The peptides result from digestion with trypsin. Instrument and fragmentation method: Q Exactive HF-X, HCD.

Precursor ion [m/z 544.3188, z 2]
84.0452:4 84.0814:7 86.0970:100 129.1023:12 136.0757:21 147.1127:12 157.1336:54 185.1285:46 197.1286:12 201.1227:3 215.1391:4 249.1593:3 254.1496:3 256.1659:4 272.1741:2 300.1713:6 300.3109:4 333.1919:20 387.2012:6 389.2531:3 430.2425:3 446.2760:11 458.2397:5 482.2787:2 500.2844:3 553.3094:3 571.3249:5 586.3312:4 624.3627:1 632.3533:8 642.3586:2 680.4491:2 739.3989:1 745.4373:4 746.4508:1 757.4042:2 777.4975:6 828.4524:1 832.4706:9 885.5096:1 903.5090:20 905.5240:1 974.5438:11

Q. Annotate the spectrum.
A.
- imm(K-NH3), 84.0814
- imm(L/I), 86.0970
- y1-H2O, 129.1023
- y1, 147.1127
- a2, 157.1336
- b2, 185.1285
- int(SL), 201.1227
- b3, 256.1659
- int(LW-CO), 272.1741
- int(LW), 300.1713
- y2, 333.1919
- int(SLW), 387.2012
- y3, 446.2760
- int(ASLW), 458.2397
- int(SLWL), 500.2844
- y4, 632.3533
- b6, 642.3586
- y5, 745.4373
- y6, 832.4706
- y7, 903.5090
- y8, 974.5438

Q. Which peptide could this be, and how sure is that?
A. {"LAASLWLWK": "firm"}